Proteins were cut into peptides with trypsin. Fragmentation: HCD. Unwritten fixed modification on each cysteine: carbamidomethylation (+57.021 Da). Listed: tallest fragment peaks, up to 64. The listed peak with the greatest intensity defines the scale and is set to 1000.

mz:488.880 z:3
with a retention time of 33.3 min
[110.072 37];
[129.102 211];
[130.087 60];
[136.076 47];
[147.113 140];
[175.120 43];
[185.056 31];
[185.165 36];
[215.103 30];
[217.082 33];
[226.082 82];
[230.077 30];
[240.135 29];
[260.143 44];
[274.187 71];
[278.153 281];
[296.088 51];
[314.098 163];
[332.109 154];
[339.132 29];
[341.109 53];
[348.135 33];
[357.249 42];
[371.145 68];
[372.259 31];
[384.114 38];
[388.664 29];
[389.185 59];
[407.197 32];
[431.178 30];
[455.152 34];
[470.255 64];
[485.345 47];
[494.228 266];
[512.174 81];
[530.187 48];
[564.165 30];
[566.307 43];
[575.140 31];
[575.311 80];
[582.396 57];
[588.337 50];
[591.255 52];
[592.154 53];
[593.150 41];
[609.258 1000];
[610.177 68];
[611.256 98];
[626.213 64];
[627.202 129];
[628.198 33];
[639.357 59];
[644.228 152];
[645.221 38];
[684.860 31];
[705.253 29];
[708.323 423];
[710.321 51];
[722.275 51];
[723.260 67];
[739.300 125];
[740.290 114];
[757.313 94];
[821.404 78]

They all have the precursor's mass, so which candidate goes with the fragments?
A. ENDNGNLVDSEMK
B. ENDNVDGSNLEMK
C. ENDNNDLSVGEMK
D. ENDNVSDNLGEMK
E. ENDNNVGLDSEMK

Choose A, ENDNGNLVDSEMK.

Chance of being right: 0.99
Assignments: 609.258 is y5 | 708.323 is y6 | 278.153 is y2 | 494.228 is y4 | 129.102 is y1-18 | 314.098 is internal DSE-18 | 332.109 is internal DSE | 644.228 is b6 | 147.113 is y1 | 627.202 is b6-17 | 739.300 is b7-18 | 740.290 is b7-17 | 757.313 is b7 | 226.082 is b2-18 | 512.174 is b5-18 | 821.404 is y7 | 626.213 is b6-18 | 130.087 is y1-17 | 389.185 is y3-18 | 341.109 is b3-18 | 530.187 is b5 | 260.143 is y2-18 | 455.152 is b4-18 | 217.082 is internal SE | 407.197 is y3 | 215.103 is internal VD | 431.178 is internal VDSE | 230.077 is internal ND